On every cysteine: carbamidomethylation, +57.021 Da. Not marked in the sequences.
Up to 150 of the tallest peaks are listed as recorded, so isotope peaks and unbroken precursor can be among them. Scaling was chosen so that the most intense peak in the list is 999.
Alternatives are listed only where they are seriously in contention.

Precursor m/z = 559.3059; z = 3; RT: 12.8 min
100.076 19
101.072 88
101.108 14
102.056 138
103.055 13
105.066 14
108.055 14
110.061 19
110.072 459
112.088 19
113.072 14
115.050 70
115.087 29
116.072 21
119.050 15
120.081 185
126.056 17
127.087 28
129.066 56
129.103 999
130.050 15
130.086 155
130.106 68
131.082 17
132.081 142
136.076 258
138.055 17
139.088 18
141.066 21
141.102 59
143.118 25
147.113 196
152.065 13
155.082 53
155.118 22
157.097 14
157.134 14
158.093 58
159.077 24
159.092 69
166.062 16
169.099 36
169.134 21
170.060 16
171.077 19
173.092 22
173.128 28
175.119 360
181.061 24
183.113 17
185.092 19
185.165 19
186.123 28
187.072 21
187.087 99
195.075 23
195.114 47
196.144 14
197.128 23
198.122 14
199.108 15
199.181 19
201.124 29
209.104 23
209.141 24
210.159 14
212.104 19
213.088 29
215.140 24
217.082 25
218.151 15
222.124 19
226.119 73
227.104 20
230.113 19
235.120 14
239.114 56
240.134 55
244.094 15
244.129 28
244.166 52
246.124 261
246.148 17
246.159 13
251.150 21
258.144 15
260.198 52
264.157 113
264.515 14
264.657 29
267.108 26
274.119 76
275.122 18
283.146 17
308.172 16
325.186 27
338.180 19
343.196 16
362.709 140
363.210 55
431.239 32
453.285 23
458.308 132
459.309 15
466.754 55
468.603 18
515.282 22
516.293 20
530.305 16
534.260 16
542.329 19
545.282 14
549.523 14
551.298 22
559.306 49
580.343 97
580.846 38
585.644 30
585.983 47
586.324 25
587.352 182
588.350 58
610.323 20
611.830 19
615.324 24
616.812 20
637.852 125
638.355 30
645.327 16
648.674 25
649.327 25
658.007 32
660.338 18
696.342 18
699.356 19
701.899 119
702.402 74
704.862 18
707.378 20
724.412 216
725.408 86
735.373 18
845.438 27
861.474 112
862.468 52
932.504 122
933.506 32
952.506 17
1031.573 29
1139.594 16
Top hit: SWKDKVAHHEGLIR (confidence 99%)
Modifications: none; Molecular formula: C75H118N24O20; Precursor mass error: +0.3 ppm; Intensity explained: 41%
Peak identities: 110.07 Imm-H, 175.12 y1, 246.12 a2, 724.41 y6, 587.35 y5, 362.71 y6(2+), 102.06 Imm-E, 458.31 y4, 637.85 y11(2+), 932.50 y8, 701.90 y12(2+), 861.47 y7, 580.34 y10(2+), 725.41 y6 isotope, 274.12 b2, 702.40 y12(2+) isotope, 159.09 Imm-W, 158.09 y1-17, 588.35 y5 isotope, 466.75 y8(2+), 363.21 y6(2+) isotope, 559.31 prec(3+), 580.85 y10(2+) isotope, 431.24 y7(2+), 933.51 y8 isotope, 638.36 y11(2+) isotope, 1031.57 y9, 516.29 y9(2+), 707.38 y6-17, 112.09 Imm-R-17, 275.12 b2 isotope, 952.51 b8, 308.17 int(VAH), 343.20 int(DKV), 459.31 y4 isotope, 101.11 Imm-K, 545.28 b9(2+)

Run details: The biological material was derived from Homo sapiens. Cells fractionated into secreted, cytoplasmic and nuclear fractions; proteins digested for bottom-up data-dependent LC-MS/MS on a Q Exactive Orbitrap; MaxQuant label-free quantification. Sample details: material: primary fibroblasts; treatment: untreated control; extract: cytoplasmic fraction; method: LC-MS/MS data-dependent, Q Exactive, label-free. The digestion used trypsin. Precursor fragmentation: HCD.